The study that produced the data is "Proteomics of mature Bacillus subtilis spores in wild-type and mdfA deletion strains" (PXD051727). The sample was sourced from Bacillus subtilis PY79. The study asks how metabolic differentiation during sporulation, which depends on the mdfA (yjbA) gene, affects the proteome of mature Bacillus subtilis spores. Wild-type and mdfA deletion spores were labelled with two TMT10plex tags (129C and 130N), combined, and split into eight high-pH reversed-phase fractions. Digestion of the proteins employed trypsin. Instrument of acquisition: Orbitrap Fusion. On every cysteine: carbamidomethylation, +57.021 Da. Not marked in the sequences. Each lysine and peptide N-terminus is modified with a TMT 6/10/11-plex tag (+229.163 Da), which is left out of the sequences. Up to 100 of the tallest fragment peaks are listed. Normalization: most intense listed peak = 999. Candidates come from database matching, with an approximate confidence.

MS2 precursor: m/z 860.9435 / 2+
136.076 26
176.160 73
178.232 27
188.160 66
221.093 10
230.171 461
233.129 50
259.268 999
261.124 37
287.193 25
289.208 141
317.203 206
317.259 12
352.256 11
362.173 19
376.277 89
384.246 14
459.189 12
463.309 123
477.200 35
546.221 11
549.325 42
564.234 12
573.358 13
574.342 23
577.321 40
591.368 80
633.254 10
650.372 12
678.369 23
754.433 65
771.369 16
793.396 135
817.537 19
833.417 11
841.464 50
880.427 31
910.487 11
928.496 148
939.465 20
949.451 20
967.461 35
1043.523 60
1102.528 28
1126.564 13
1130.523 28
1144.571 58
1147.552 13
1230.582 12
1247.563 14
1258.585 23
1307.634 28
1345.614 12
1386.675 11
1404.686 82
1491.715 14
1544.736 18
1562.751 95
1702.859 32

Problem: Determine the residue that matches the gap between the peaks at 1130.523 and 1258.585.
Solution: Spacing 128.062 -> glutamine (Q), residue mass 128.059.

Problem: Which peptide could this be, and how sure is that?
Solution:
1) SPYTDSSYQSK	very high, 99%

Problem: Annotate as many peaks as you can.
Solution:
| m/z | ion |
|---|---|
| 230.17 | intact tag |
| 317.20 | b1+ |
| 928.50 | y6+ |
| 289.21 | a1+ |
| 793.40 | b5+ |
| 463.31 | y2+ |
| 376.28 | y1+ |
| 1404.69 | y10+ |
| 591.37 | y3+ |
| 754.43 | y4+ |
| 1043.52 | y7+ |
| 1144.57 | y8+ |
| 841.46 | y5+ |
| 233.13 | int PY-CO |
| 549.33 | a3+ |
| 577.32 | b3+ |
| 261.12 | int PY |
| 967.46 | b7+ |
| 477.20 | int PYTD |
| 880.43 | b6+ |
| 1307.63 | y9+ |
| 1102.53 | a8+ |
| 1130.52 | b8+ |
| 136.08 | imm Y |
| 1258.59 | b9+ |
| 678.37 | b4+ |
| 574.34 | y3-NH3+ |
| 939.47 | a7+ |
| 949.45 | b7-H2O+ |
| 362.17 | int PYT |
| 573.36 | y3-H2O+ |
| 1126.56 | y8-H2O+ |
| 1345.61 | b10+ |
| 650.37 | a4+ |
| 564.23 | int PYTDS |
| 1230.58 | a9+ |
| 1386.68 | y10-H2O+ |
| 910.49 | y6-H2O+ |

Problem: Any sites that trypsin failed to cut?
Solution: Missed cleavages: none.

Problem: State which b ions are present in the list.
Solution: b1, b3, b4, b5, b6, b7, b8, b9 and b10.

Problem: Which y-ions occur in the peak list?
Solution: y1, y2, y3, y4, y5, y6, y7, y8, y9 and y10.